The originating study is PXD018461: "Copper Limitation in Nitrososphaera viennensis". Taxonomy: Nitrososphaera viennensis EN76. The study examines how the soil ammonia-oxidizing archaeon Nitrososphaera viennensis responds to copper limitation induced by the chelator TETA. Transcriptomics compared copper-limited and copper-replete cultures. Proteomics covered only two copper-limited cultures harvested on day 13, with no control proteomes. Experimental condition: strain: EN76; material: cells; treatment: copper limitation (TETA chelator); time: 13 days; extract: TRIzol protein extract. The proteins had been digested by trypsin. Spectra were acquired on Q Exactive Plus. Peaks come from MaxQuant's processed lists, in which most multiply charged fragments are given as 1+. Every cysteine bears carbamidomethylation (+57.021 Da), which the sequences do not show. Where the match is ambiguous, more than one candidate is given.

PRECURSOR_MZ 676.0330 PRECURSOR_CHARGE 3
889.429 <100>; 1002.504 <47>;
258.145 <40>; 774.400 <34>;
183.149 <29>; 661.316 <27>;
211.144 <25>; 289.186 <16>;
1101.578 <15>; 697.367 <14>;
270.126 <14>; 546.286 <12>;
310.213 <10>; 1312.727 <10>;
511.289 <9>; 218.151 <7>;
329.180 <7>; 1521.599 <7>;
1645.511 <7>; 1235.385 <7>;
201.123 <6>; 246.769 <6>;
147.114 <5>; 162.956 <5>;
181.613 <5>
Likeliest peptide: SGLAWTVPIVLDLDEQAAK (confidence 0.99)
PTMs: none; Molecular formula: C92H148N22O29; Theoretical neutral mass: 2025.0783 Da; Precursor mass error: -0.5 ppm; Matched intensity: 85%; Cleavages seen: 11 of 18; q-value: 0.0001; From protein: Sulfate adenylyltransferase (sat, A0A060HJQ1); Protein's organism: Nitrososphaera viennensis; Neutral mass: 2025.077 Da
Peak identities: 147.114 = y1 | 218.151 = y2 | 289.186 = y3 | 546.286 = y5 | 661.316 = y6 | 774.400 = y7 | 889.429 = y8 | 1002.504 = y9 | 1101.578 = y10 | 258.145 = b3 | 329.180 = b4 | 201.123 = y2-17 | 697.367 = b7-18 | 183.149 = int PI-28 | 211.144 = int PI | 310.213 = int VPI